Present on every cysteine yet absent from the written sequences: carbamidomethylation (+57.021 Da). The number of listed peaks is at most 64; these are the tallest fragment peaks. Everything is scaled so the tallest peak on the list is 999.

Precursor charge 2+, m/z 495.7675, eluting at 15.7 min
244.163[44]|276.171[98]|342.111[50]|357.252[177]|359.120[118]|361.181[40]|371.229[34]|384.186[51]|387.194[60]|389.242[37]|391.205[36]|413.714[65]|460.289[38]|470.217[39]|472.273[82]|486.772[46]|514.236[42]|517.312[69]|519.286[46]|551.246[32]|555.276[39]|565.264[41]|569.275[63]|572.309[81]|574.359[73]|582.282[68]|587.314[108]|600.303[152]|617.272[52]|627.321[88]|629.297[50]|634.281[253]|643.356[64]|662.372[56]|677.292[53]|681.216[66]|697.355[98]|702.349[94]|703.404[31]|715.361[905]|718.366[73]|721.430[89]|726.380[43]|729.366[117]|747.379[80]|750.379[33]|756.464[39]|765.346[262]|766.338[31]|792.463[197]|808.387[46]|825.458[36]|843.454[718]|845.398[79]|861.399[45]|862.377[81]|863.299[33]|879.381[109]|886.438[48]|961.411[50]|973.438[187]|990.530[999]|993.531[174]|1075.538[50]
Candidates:
* FKENDLPK - very high, 99%
Modified residues: none
Elemental formula: C45H71N11O14
Precursor mass error: +2.3 ppm
Share of listed intensity explained: 38%
Backbone bonds with an ion: 5 of 7
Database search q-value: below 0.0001
Precursor neutral mass: 989.520 Da
Order not fixed by the main ion series: E3-N4, P7-K8
Peak annotations: 715.361 is y6; 843.454 is y7; 634.281 is b5; 357.252 is y3; 359.120 is int END; 729.366 is b6-18; 276.171 is b2; 697.355 is y6-18; 472.273 is y4; 747.379 is b6; 413.714 is b7-18^2; 244.163 is y2; 825.458 is y7-18

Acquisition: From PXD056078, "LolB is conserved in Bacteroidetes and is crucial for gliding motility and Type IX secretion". Sampled organism(s): Flavobacterium johnsoniae. The proteins were cleaved with trypsin. The data come from timsTOF Pro.